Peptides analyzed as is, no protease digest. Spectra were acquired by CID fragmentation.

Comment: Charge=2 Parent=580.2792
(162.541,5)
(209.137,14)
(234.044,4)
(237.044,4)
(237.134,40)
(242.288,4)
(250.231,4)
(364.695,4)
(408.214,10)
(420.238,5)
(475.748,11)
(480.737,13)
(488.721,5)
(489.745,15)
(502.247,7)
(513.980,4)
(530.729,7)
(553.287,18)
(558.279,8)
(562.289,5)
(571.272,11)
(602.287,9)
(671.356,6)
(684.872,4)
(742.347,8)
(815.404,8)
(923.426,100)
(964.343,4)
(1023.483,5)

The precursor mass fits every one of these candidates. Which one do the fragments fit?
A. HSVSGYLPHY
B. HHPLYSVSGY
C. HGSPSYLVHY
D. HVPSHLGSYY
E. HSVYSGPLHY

D, that is, HVPSHLGSYY.

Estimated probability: 99%
Assigned peaks: 602.287 y5 | 923.426 y8 | 237.134 b2 | 558.279 b5 | 671.356 b6 | 364.695 b7++ | 815.404 b8 | 408.214 b8++ | 489.745 b9++ | 480.737 b9-H2O++ | 209.137 a2 | 571.272 precursor-H2O++